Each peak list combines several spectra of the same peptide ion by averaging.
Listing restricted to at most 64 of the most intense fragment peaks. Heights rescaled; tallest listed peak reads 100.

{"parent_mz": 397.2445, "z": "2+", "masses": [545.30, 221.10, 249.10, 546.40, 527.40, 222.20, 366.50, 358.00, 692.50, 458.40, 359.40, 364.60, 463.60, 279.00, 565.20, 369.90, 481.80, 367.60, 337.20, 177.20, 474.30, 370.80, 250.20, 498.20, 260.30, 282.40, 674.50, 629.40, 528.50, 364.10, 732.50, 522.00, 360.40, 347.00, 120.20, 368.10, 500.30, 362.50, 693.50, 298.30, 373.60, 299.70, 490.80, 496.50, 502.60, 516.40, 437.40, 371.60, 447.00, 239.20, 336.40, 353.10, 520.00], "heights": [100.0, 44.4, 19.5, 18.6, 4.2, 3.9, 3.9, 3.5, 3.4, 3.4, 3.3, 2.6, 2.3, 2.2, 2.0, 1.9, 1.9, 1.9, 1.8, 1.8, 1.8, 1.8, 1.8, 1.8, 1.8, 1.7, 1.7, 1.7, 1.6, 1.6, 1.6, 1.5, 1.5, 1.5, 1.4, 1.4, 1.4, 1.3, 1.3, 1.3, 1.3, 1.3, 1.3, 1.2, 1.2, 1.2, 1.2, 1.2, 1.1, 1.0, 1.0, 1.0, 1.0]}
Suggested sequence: TFSVVLK (confident)
Formula: C38H64N8O10; Share of listed intensity explained: 73%; From protein: Importin subunit beta-3 (sal3, O74476); Species: Schizosaccharomyces pombe
Fragment assignments:
y3: 359.40
y4: 458.40
y5: 545.30
y6: 692.50
b2: 249.10
y5-H2O: 527.40
a2: 221.10
y5-H2O isotope: 528.50
y5 isotope: 546.40
y6 isotope: 693.50

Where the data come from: Origin (species): Schizosaccharomyces pombe. How were the ions fragmented? By CID. Fragments were measured at unit resolution, so match them within 0.5 m/z.